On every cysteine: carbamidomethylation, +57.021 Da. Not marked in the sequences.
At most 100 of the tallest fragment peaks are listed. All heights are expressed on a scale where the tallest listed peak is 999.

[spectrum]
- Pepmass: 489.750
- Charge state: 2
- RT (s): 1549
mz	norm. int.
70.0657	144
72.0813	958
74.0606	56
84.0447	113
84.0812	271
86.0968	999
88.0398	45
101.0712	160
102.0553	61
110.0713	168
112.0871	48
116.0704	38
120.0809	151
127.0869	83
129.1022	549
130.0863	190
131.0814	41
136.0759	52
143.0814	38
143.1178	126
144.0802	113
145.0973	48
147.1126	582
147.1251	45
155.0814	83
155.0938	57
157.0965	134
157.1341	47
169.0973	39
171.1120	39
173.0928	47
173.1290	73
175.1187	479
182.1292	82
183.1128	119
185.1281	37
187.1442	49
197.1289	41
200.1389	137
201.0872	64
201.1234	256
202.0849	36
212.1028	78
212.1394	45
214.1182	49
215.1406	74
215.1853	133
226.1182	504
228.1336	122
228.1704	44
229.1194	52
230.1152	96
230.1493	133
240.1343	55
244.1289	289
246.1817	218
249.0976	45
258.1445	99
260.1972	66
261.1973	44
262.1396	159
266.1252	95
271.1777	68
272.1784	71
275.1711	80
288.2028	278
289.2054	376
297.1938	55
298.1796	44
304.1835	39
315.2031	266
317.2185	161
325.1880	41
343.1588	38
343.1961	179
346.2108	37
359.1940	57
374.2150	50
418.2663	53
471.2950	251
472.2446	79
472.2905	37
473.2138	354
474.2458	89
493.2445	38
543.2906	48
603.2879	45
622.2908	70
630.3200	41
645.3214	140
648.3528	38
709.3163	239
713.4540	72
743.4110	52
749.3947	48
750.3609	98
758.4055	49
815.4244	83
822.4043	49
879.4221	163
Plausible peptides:
1) VGLSEM(+15.99)AQK | 0.99
Formula: C40H71N11O15S
Monoisotopic mass: 977.4852 Da
Intensity explained: 38%
Bonds covered: 8 of 8
Neutral mass: 977.485 Da
Order taken from the database: none
Annotation: {"72.0813": "Imm-V", "84.0447": "Imm-E-H2O", "84.0812": "Imm-K-NH3", "86.0968": "Imm-L/I", "101.0712": "Imm-Q", "102.0553": "Imm-E", "129.1022": "a2", "130.0863": "y1-NH3", "147.1126": "y1", "157.0965": "b2", "258.1445": "y2-NH3", "275.1711": "y2", "346.2108": "y3", "493.2445": "y4", "622.2908": "y5", "645.3214": "y6-CH4SO", "709.3163": "y6", "758.4055": "y7-CH4SO", "815.4244": "y8-CH4SO", "822.4043": "y7", "879.4221": "y8"}

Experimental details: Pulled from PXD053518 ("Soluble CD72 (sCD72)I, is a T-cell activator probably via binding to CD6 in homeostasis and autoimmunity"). Organism(s): Homo sapiens. Activated CD4+ T cells incubated with V5-tagged sCD72, BS3 cross-linked, lysed, anti-V5 magnetic bead immunoprecipitation, peptide elution, SDS-PAGE silver stain, in-gel trypsin digestion, LC-MS/MS on Q Exactive, Proteome Discoverer. The sample: material: activated CD4+ T cells; clinical group: healthy; extract: anti-V5 immunoprecipitation, in-gel tryptic digest. Digestion was done with trypsin. MS/MS on Q Exactive HF, fragmentation by HCD.